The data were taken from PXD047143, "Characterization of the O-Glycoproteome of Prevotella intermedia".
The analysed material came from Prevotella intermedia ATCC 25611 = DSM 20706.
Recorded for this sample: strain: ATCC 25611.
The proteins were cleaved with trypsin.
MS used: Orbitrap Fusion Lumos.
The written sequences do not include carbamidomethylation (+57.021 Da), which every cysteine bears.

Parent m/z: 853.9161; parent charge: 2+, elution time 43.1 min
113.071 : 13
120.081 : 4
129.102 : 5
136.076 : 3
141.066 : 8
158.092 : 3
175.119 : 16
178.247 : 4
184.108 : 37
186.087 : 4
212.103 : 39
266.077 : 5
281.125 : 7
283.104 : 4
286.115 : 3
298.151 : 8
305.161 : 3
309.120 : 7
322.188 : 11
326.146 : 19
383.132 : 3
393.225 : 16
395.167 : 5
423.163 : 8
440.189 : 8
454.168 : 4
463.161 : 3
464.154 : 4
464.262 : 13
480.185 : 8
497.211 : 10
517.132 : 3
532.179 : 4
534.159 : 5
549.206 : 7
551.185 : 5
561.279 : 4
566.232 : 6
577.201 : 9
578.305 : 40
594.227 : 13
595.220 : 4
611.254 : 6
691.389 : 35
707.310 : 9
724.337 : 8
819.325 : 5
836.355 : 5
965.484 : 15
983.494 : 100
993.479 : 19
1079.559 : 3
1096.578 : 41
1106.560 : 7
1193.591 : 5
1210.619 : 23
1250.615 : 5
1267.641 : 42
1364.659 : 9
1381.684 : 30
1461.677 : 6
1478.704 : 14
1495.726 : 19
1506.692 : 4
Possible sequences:
* (+26)-NANNGNIEYINAAFR (medium, 65%)
* something else (very low, 35%)
Matched peaks:
113.071 : 13 [a1]
120.081 : 4 [F immonium]
129.102 : 5 [?]
136.076 : 3 [Y immonium]
141.066 : 8 [b1]
158.092 : 3 [y1-NH3]
175.119 : 16 [y1]
178.247 : 4 [?]
184.108 : 37 [a2]
186.087 : 4 [int AN]
212.103 : 39 [b2]
266.077 : 5 [?]
281.125 : 7 [?]
283.104 : 4 [?]
286.115 : 3 [int NNG]
298.151 : 8 [a3]
305.161 : 3 [y2-NH3]
309.120 : 7 [b3-NH3]
322.188 : 11 [y2]
326.146 : 19 [b3]
383.132 : 3 [?]
393.225 : 16 [y3]
395.167 : 5 [?]
423.163 : 8 [b4-NH3]
440.189 : 8 [b4]
454.168 : 4 [?]
463.161 : 3 [?]
464.154 : 4 [?]
464.262 : 13 [y4]
480.185 : 8 [b5-NH3]
497.211 : 10 [b5]
517.132 : 3 [?]
532.179 : 4 [?]
534.159 : 5 [?]
549.206 : 7 [?]
551.185 : 5 [?]
561.279 : 4 [y5-NH3]
566.232 : 6 [?]
577.201 : 9 [?]
578.305 : 40 [y5]
594.227 : 13 [b6-NH3]
595.220 : 4 [?]
611.254 : 6 [b6]
691.389 : 35 [y6]
707.310 : 9 [b7-NH3]
724.337 : 8 [b7]
819.325 : 5 [?]
836.355 : 5 [b8-NH3]
965.484 : 15 [y8-H2O]
983.494 : 100 [y8]
993.479 : 19 [?]
1079.559 : 3 [y9-NH3]
1096.578 : 41 [y9]
1106.560 : 7 [?]
1193.591 : 5 [y10-NH3]
1210.619 : 23 [y10]
1250.615 : 5 [y11-NH3]
1267.641 : 42 [y11]
1364.659 : 9 [y12-NH3]
1381.684 : 30 [y12]
1461.677 : 6 [?]
1478.704 : 14 [y13-NH3]
1495.726 : 19 [y13]
1506.692 : 4 [?]